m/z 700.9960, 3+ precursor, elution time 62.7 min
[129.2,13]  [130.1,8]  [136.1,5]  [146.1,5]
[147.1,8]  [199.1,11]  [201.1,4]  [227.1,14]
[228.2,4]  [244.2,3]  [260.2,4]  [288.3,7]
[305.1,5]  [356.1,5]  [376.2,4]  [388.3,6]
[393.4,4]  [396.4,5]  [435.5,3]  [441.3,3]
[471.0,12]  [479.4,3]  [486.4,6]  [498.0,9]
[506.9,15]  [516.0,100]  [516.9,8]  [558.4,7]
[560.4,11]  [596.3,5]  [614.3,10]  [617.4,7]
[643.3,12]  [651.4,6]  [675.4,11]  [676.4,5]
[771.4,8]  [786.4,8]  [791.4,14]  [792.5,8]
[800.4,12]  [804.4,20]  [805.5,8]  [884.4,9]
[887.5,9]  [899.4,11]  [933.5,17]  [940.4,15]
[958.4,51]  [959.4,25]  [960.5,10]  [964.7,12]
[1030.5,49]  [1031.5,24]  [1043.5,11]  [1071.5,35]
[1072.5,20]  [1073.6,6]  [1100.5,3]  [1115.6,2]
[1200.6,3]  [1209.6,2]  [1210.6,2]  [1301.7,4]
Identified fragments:
m/z 147.1: y1
m/z 260.2: y2
m/z 388.3: y3
m/z 560.4: y5
m/z 675.4: y6
m/z 804.4: y7
m/z 933.5: y8
m/z 1030.5: y9
m/z 516.0: y9++
m/z 1200.6: y11
m/z 1301.7: y12
m/z 651.4: y12++
m/z 899.4: y16++
m/z 964.7: y17++
m/z 305.1: b2
m/z 376.2: b3
m/z 614.3: b5
m/z 800.4: b6
m/z 958.4: b8
m/z 1071.5: b9
m/z 771.4: b13++
m/z 129.2: y1-H2O
m/z 486.4: y4-NH3
m/z 786.4: y7-H2O
m/z 506.9: y9-H2O++
m/z 596.3: b5-H2O
m/z 940.4: b8-H2O
m/z 146.1: a1
m/z 643.3: y17+++ or y12-NH3++
m/z 676.4: y6 iso1
m/z 805.5: y7 iso1
m/z 959.4: b8 iso1
m/z 1031.5: y9 iso1
m/z 1072.5: b9 iso1
Peptide call: [+42.0106]-MMATHWTGLPEEDGDKLK
Est. probability: 99%
Could also be: n/a
PTMs: acetylation on the N-terminus | Molecular formula: C91H141N23O30S2 | Calculated monoisotopic mass: 2099.9656 Da | Precursor error: +0.3 ppm | Share of listed intensity explained: 73% | Bonds covered: 15 of 17 | From protein: Rho GTPase-activating protein 21 (Arhgap21, Q6DFV3) | Taxon: Mus musculus | Neutral mass: 2099.966 Da | Order not shown by the fragments: T4-H5, G14-D15

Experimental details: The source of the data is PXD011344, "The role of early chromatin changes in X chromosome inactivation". Taxonomy: Mus musculus. Sample details: strain: TX1072 female embryonic stem cell line or derived clone; material: embryonic stem cell nuclear extract; extract: anti-FLAG immunoprecipitation, on-bead digest. The protease used was trypsin. Acquired on Orbitrap Fusion with HCD. The fragment scans are low resolution (about ±0.5 m/z).